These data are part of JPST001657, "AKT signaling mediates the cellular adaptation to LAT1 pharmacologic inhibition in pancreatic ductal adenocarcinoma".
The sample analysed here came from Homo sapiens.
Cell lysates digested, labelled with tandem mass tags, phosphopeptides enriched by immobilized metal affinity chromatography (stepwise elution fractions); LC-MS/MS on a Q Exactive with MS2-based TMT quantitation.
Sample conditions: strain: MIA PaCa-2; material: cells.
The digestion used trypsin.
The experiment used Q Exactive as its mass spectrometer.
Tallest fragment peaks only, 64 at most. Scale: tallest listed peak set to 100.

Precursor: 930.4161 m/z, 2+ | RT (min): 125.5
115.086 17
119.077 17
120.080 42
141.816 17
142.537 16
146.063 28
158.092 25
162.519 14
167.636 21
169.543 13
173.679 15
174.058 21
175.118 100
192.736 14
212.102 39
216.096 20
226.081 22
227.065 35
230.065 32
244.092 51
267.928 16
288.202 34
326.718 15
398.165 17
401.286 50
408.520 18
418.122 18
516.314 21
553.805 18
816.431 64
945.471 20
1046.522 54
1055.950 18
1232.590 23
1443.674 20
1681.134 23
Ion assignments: y1 = 175.118, y2 = 288.202, y3 = 401.286, y4 = 516.314, y6 = 816.431, y7 = 945.471, y8 = 1046.522, y10 = 1232.590, y12 = 1443.674, b1 = 174.058, y1-17 = 158.092, a1 = 146.063, internal PN = 212.102, internal QD-28 = 216.096, internal QD = 244.092, internal DPNA = 398.165
Call: (+42.01)-MQDPNADTEWNDILR (prob. 99%)
Modified residues: acetylation on the N-terminus
Molecular formula: C78H118N22O29S
Calculated mass: 1858.8156 Da
Mass error: +1.1 ppm
Bonds covered: 10 of 14
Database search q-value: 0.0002
From protein: Phosducin-like protein 3 (PDCL3, Q9H2J4)
Protein positions: 1-15
Organism: Homo sapiens
Precursor neutral mass: 1858.818 Da